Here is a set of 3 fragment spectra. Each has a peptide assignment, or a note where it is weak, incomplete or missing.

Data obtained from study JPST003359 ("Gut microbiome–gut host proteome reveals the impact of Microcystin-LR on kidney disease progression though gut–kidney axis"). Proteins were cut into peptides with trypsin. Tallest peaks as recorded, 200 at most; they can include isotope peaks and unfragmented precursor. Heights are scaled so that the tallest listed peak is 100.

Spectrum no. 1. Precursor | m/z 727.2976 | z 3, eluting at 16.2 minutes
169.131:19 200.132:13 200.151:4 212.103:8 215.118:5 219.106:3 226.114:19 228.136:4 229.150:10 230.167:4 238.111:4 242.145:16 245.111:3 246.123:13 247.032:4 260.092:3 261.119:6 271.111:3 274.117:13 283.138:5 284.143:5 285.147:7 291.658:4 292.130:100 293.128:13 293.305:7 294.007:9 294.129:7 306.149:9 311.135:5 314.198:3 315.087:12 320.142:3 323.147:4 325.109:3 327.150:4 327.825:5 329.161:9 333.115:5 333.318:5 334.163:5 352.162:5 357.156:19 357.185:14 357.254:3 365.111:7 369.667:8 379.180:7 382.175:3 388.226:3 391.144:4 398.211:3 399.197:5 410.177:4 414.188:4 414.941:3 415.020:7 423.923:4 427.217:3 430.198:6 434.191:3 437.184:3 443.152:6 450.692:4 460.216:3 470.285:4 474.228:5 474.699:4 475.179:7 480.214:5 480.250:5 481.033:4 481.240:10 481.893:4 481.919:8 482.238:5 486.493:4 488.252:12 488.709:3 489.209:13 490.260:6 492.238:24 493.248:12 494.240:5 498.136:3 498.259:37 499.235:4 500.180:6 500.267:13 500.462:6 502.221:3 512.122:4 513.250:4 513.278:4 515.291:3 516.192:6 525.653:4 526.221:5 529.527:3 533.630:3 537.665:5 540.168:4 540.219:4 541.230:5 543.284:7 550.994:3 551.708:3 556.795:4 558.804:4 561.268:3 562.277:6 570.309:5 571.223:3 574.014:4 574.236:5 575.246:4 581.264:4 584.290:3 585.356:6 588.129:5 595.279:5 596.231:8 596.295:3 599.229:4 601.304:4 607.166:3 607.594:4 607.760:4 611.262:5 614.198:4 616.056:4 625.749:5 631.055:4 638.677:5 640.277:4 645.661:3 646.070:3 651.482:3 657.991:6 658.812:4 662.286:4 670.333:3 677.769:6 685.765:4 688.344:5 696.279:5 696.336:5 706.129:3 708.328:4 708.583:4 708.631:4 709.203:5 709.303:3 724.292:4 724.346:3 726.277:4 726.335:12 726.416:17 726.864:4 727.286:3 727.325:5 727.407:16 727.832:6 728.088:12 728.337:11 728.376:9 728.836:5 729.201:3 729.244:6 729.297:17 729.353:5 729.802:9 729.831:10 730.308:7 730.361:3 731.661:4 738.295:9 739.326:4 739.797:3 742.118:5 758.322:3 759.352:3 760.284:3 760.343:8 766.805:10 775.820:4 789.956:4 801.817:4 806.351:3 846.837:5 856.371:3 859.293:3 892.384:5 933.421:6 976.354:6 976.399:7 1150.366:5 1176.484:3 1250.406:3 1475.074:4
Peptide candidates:
1) APSSSLGC[Carbamidomethyl]SEGC[Carbamidomethyl]GPQGC[Carbamidomethyl]PVC[Carbamidomethyl]L: leaning, 75%
2) anything else: doubtful, 25%
Measured neutral mass: 2178.871 Da
Fragment assignments: a3 (228.136), y2 (292.130), b5 (430.198), y4 (488.252), b6 (543.284), b8 (760.343), b10 (976.399)

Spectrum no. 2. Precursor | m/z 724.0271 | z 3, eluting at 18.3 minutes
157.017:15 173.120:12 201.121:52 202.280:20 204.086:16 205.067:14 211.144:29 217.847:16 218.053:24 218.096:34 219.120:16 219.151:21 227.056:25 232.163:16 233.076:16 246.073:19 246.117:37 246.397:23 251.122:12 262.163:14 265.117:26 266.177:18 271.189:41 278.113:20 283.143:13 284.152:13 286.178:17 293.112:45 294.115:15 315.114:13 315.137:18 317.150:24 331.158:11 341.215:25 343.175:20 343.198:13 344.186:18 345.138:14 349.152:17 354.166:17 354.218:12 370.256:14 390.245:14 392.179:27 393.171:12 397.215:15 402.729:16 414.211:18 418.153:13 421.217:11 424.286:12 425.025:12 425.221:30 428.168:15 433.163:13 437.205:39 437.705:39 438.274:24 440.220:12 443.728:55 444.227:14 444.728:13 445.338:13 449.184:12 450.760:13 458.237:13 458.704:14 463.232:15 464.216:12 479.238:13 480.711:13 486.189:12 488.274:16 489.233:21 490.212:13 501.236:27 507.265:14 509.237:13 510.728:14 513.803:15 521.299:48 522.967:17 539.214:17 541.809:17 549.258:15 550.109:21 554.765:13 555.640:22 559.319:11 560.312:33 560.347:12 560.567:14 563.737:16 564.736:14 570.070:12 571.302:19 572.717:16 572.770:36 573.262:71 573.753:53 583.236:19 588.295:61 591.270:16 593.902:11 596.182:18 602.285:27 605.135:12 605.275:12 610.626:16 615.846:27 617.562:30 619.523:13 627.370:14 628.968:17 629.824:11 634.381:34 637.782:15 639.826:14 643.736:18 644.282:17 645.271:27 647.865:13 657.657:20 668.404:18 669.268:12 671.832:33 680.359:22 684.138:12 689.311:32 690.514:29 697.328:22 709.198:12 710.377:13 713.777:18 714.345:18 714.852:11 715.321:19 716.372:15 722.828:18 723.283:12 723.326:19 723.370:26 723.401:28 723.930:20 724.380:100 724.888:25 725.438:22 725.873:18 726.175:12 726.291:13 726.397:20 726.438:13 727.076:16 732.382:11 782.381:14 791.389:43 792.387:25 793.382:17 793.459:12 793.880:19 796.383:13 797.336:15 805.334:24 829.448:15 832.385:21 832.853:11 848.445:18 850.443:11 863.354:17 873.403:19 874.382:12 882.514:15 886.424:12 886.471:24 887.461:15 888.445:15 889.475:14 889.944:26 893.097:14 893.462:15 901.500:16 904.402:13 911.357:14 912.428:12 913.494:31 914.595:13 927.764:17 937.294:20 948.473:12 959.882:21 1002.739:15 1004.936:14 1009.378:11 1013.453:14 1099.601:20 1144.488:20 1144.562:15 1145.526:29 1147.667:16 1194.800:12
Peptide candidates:
1) YEVPVPLNIPSSPSSTPDNR isolated at M+1: leaning, 75%
2) YEVPVPLN[Deamidated]IPSSPSSTPDNR: doubtful, 15%
Measured neutral mass: 2169.059 Da (M+1 peak)
Fragment assignments under the best match: y4++ (251.122), a2 (265.117), b2 (293.112), b2 iso1 (294.115), b3 (392.179), y8++ (437.205), y8++ iso1 (437.705), y9++ (480.711), b4 (489.233), y4 (501.236), y11++ (572.770), b5 (588.295), y5 (602.285), y6 (689.311), y15-H2O++ (782.381), y15++ (791.389), y8 (873.403)

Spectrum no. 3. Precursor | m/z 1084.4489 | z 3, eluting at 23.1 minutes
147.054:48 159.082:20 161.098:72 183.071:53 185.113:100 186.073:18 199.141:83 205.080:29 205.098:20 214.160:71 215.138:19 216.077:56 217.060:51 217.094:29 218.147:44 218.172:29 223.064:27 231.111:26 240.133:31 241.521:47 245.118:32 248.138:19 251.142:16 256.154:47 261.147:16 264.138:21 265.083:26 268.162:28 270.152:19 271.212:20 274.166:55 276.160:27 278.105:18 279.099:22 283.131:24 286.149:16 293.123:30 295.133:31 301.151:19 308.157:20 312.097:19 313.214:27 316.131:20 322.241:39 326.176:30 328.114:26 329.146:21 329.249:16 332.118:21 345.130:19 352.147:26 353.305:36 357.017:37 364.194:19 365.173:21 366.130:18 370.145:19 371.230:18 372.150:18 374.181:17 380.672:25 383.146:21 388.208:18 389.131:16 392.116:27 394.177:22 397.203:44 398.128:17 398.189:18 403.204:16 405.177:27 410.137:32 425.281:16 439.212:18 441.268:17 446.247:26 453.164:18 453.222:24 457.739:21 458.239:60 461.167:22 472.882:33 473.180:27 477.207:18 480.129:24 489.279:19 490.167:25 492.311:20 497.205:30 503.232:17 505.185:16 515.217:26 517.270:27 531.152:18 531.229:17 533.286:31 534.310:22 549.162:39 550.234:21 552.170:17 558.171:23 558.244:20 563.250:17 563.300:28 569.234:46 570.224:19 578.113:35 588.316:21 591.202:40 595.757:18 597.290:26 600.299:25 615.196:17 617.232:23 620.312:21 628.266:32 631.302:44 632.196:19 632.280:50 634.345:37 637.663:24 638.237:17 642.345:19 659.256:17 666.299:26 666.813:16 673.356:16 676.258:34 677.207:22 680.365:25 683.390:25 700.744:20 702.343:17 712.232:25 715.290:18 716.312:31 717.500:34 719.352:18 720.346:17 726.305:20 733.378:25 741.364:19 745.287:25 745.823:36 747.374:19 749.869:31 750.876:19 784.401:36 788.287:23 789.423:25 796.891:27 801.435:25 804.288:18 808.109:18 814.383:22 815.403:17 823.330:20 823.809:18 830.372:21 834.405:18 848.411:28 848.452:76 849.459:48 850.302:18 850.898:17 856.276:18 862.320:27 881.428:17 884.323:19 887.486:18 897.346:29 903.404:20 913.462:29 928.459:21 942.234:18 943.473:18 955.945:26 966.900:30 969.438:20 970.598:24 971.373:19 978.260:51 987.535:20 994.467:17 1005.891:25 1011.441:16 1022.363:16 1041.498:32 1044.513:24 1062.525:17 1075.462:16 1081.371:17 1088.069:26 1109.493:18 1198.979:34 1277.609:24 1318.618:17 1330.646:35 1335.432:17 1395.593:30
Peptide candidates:
1) YDMMGSC[Carbamidomethyl]SYTMAELC[Carbamidomethyl]GSDETLPAFSVEAK isolated at M+1: tentative, 60%
2) anything else: tentative, 40%
Measured neutral mass: 3250.325 Da (M+1 peak)
Fragment assignments: y2 (218.147), b2 (279.099), b3 (410.137), y5 (533.286), y6 (680.365), y7-H2O (733.378), y8 (848.452), y8 iso1 (849.459)